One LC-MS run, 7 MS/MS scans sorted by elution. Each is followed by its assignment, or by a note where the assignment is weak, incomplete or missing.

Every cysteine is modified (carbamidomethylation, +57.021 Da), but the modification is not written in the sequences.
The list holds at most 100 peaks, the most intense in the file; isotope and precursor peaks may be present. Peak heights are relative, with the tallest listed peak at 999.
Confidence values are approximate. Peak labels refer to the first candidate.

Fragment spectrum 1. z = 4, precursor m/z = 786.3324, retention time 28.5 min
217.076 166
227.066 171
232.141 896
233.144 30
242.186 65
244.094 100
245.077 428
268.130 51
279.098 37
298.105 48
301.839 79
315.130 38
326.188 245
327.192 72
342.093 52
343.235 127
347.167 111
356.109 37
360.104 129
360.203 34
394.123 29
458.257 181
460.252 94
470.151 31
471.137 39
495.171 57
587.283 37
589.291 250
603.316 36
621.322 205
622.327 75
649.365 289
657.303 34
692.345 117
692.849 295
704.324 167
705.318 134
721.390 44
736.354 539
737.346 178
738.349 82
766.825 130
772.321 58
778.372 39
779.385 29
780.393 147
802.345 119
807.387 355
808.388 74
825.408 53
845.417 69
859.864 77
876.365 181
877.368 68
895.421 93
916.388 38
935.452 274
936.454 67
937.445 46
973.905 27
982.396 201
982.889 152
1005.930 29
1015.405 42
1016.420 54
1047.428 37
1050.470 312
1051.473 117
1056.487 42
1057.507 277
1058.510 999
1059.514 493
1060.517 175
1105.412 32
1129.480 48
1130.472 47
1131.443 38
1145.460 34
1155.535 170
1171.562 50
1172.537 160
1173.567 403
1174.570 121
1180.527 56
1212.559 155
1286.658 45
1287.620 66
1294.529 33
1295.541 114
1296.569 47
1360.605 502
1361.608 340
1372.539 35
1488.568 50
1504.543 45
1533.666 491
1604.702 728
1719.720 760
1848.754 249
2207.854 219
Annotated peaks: 232.141 y2, 233.144 y2 isotope, 242.186 b2, 244.094 internal-DAG, 315.130 internal-DAQ, 342.093 internal-DED-H2O, 343.235 b3, 347.167 y3, 360.104 internal-DED, 394.123 internal-DYD, 458.257 b4, 460.252 y4, 495.171 internal-TDYD, 589.291 y5, 603.316 b5-H2O, 621.322 b5, 622.327 b5 isotope, 704.324 y6, 736.354 b6, 766.825 y14(2+), 802.345 y15(2+), 807.387 b7, 808.388 b7 isotope, 859.864 y16(2+), 876.365 y8, 877.368 y8 isotope, 935.452 b8, 936.454 b8 isotope, 1050.470 b9, 1051.473 b9 isotope, 1294.529 b11, 1295.541 b11 isotope, 1360.605 y12, 1361.608 y12 isotope
Hits: {"KITDYDAQDEDEDAGDARQEGDDEIDGR picked at isotope +1": "99%"}
Theoretical neutral mass: 3140.2926 Da | Protein's organism: Sordaria macrospora

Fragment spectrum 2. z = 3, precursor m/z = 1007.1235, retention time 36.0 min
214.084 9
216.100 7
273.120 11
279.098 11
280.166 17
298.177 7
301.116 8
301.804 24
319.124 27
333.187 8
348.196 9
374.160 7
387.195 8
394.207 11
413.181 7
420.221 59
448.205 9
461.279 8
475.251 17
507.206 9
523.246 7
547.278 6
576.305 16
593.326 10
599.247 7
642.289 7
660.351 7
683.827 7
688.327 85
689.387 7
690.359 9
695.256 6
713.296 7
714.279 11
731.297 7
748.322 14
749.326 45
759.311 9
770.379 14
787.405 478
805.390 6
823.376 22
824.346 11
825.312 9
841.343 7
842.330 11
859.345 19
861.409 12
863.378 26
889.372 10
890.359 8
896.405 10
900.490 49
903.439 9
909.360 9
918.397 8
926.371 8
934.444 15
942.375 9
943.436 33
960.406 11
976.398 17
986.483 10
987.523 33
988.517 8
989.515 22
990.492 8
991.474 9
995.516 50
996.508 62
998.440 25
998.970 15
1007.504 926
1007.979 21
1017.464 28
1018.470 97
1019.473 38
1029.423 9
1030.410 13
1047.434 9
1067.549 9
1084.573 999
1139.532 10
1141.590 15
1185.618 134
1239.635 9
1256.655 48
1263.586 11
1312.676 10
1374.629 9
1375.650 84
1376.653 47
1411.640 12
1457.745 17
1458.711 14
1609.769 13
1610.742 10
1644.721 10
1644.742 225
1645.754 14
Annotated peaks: 214.084 b3-H2O, 273.120 internal-GQS, 280.166 internal-PSL-H2O, 298.177 internal-PSL, 301.116 b4-H2O, 319.124 b4, 333.187 y3, 394.207 y8(2+), 413.181 internal-PSNN, 420.221 y4, 576.305 y6, 599.247 b7-H2O, 690.359 y7, 714.279 b8-NH3, 731.297 b8, 770.379 y8-NH3, 787.405 y8, 841.343 b9-H2O, 842.330 b9-NH3, 859.345 b9, 900.490 y9, 960.406 b10, 987.523 y10, 1029.423 b11-H2O, 1030.410 b11-NH3, 1047.434 b11, 1067.549 y11-NH3, 1084.573 y11, 1185.618 y12, 1239.635 y13-NH3, 1256.655 y13, 1457.745 y15
Hits: {"SSGSPSNNQTSN(+0.98)GQSQSNATPSLPNGVSGTR": "60%", "SSGSPSNNQTSNGQSQSN(+0.98)ATPSLPNGVSGTR": "20%"}

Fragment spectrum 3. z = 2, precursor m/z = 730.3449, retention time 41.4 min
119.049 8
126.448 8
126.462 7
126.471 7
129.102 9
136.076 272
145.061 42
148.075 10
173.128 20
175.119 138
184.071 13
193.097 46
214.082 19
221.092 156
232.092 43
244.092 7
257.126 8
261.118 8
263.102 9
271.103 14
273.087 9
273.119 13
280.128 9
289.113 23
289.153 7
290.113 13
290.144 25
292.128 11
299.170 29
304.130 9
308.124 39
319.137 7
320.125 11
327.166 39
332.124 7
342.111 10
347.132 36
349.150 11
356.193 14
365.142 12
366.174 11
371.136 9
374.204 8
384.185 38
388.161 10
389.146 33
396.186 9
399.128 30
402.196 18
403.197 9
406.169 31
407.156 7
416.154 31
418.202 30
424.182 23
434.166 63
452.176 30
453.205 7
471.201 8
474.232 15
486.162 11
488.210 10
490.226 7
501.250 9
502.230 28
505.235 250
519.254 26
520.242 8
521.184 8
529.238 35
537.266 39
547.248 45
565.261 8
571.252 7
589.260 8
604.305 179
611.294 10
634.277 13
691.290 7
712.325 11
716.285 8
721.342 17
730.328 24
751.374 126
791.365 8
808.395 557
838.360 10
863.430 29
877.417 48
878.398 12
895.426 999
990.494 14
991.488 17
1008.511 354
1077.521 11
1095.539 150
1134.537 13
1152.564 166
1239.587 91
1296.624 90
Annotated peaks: 136.076 immonium Y, 145.061 internal-GS, 175.119 y1, 193.097 a2, 214.082 internal-SGS-H2O, 221.092 b2, 232.092 internal-SGS, 244.092 internal-QD, 273.119 y2-NH3, 280.128 a3, 289.113 internal-GSGS, 290.113 b3-H2O, 290.144 y2, 292.128 internal-SGF, 308.124 b3, 347.132 b4-H2O, 365.142 b4, 396.186 y7-NH3(2+), 418.202 y3, 424.182 a5, 434.166 b5-H2O, 452.176 b5, 488.210 y4-NH3, 505.235 y4, 537.266 a6, 547.248 b6-H2O, 565.261 b6, 604.305 y5, 611.294 y12-H2O(2+), 634.277 b7-H2O, 721.342 parent-H2O(2+), 751.374 y6, 791.365 y7-NH3, 808.395 y7, 838.360 b9-H2O, 877.417 y8-H2O, 878.398 y8-NH3, 895.426 y8, 990.494 y9-H2O, 991.488 y9-NH3, 1008.511 y9, 1077.521 y10-H2O, 1095.539 y10, 1134.537 y11-H2O, 1152.564 y11, 1239.587 y12, 1296.624 y13
Hits: {"YGSGSLSGFVSQDR": "99%"}
Theoretical neutral mass: 1458.6739 Da | Protein's organism: Sordaria macrospora

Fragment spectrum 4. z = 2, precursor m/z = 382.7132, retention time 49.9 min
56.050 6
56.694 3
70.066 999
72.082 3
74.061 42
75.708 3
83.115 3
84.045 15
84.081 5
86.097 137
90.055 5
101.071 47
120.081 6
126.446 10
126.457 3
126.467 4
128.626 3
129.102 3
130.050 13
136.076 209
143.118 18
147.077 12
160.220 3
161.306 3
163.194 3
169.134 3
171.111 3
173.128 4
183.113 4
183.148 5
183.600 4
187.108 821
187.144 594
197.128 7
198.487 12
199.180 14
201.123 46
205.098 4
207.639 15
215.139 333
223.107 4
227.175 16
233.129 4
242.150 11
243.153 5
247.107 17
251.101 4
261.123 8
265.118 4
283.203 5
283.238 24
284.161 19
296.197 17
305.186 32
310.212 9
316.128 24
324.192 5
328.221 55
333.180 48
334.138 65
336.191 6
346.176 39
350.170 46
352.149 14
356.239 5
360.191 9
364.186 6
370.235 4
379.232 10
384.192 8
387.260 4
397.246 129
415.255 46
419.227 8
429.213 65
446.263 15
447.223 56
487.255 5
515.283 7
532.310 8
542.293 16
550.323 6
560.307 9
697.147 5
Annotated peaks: 70.066 immonium P, 74.061 a1, 86.097 immonium L/I, 90.055 y1, 136.076 immonium Y, 173.128 internal-LS-CO, 183.113 internal-LS-H2O, 187.108 y2, 187.144 a2, 197.128 b2-H2O, 199.180 internal-IL-CO, 201.123 internal-LS, 215.139 b2, 223.107 internal-SY-CO, 227.175 internal-IL, 233.129 internal-YP-CO, 251.101 internal-SY, 261.123 internal-YP, 310.212 b3-H2O, 328.221 b3, 346.176 internal-LSY-H2O, 350.170 y3, 364.186 internal-LSY, 387.260 a4, 397.246 b4-H2O, 415.255 b4, 560.307 b5-H2O
Hits: {"TILSYPA": "80%"}

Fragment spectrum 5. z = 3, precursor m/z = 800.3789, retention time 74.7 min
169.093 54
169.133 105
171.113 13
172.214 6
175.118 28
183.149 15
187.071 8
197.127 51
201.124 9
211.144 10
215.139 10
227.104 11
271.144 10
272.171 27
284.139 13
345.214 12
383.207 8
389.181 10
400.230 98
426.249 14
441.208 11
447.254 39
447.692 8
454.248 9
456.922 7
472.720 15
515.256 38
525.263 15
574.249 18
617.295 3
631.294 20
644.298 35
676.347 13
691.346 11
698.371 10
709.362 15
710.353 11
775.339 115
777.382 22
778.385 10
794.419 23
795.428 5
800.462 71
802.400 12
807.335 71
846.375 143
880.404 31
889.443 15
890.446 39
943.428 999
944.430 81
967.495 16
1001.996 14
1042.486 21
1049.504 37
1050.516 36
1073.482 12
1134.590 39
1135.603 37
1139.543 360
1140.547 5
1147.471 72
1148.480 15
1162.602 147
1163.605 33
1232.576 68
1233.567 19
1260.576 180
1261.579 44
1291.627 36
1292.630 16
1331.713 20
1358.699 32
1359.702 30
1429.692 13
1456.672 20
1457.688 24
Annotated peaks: 169.133 internal-PV-CO, 171.113 b2, 175.118 y1, 183.149 internal-IP-CO, 187.071 internal-GE, 197.127 internal-PV, 211.144 internal-IP, 272.171 y2, 284.139 internal-PW, 383.207 y3-NH3, 400.230 y3, 515.256 y4, 525.263 b10-H3PO4(2+), 574.249 b10(2+), 644.298 y5, 709.362 b7-H3PO4, 775.339 y6, 777.382 b14(2+), 807.335 b7, 846.375 y7, 943.428 y8, 944.430 y8 isotope, 1042.486 y9, 1049.504 b10-H3PO4, 1050.516 b10-H3PO4 isotope, 1139.543 y10, 1140.547 y10 isotope, 1162.602 b11-H3PO4, 1163.605 b11-H3PO4 isotope, 1232.576 a11, 1260.576 b11, 1261.579 b11 isotope
Hits: {"LGES(+79.97)PSRPWGIPVPAMEDQPR": "80%", "LGESPS(+79.97)RPWGIPVPAMEDQPR": "10%"}
The fragments leave the site open.
Protein's organism: Sordaria macrospora

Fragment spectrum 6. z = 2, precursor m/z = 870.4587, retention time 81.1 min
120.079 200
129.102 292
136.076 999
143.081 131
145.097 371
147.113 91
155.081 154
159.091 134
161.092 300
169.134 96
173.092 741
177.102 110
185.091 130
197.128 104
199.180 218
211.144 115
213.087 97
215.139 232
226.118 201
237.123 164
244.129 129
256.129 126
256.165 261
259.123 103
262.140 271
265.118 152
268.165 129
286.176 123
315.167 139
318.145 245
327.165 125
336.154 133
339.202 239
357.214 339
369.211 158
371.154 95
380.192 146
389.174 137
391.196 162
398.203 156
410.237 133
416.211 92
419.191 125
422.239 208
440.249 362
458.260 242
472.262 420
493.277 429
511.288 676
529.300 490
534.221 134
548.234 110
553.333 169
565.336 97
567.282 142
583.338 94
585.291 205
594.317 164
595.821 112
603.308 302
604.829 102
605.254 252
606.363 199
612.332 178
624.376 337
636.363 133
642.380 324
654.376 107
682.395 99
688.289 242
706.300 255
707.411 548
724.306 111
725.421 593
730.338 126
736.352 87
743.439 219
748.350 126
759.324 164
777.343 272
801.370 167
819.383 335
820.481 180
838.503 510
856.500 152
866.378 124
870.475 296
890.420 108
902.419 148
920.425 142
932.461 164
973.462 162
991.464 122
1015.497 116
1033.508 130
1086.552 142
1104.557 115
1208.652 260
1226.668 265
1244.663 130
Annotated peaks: 136.076 immonium Y, 143.081 b2, 161.092 y2, 244.129 y3-H2O, 256.165 b3, 262.140 y3, 268.165 internal-ALT-H2O, 286.176 internal-ALT, 315.167 y4-H2O, 318.145 internal-TYA-H2O, 336.154 internal-TYA, 339.202 b4-H2O, 357.214 b4, 440.249 b5-H2O, 458.260 b5, 511.288 b6-H2O, 529.300 b6, 624.376 b7-H2O, 642.380 b7, 725.421 b8-H2O, 743.439 b8, 838.503 b9-H2O, 856.500 b9, 866.378 y9-H2O, 1226.668 b13-H2O, 1244.663 b13
Hits: {"AALTTALTLGTETYATAA": "99%"}
Theoretical neutral mass: 1738.8989 Da | Protein's organism: Sordaria macrospora

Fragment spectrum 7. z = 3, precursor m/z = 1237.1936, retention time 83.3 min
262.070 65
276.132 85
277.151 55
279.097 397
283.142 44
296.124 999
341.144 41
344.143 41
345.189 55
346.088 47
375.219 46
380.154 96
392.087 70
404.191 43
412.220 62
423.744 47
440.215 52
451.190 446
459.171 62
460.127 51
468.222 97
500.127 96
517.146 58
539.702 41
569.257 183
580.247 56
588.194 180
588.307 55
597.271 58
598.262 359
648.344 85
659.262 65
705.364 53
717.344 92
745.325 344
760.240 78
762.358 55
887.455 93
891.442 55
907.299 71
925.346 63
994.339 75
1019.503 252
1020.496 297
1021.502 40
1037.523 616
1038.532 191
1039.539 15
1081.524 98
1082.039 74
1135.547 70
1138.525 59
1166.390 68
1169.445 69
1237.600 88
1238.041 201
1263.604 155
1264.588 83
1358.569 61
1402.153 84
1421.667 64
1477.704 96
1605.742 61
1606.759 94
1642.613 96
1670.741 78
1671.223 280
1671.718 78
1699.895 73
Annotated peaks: 276.132 internal-GAF, 279.097 y2-NH3, 283.142 internal-AGPG, 296.124 y2, 341.144 internal-PEGG, 344.143 internal-DDL, 346.088 internal-DDD, 380.154 b5-NH3, 440.215 internal-PEGGV, 451.190 b6-NH3, 459.171 internal-DDDL, 460.127 internal-NDDD, 468.222 b6, 569.257 internal-PEGGVE, 597.271 b7-H2O, 598.262 b7-NH3, 745.325 b8-NH3, 762.358 b8, 925.346 y8, 1019.503 b10-H2O, 1020.496 b10-NH3, 1021.502 b10-NH3 isotope, 1037.523 b10, 1038.532 b10 isotope, 1039.539 b10 2nd isotope, 1263.604 b12, 1605.742 b16, 1606.759 b16 isotope
Hits: {"NAGPGAFFKFPEGGVESSGN(+0.98)GGAGNSFGDAGNDDDLYN": "40%", "NAGPGAFFKFPEGGVESSGNGGAGN(+0.98)SFGDAGNDDDLYN": "5%"}
The fragments leave the site open.

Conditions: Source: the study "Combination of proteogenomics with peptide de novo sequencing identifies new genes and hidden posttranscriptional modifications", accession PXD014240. Biological source: Sordaria macrospora. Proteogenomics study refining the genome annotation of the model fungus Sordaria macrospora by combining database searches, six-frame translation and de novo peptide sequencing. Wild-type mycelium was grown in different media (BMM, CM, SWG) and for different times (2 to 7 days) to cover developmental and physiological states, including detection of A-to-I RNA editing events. Experimental condition: strain: R19027 (wild type); genotype: wild type; genome: PRJNA391581; material: mycelium; time: 7 days; medium: BMM liquid medium; method: trypsin digestion, pH 8. Proteolysis: trypsin.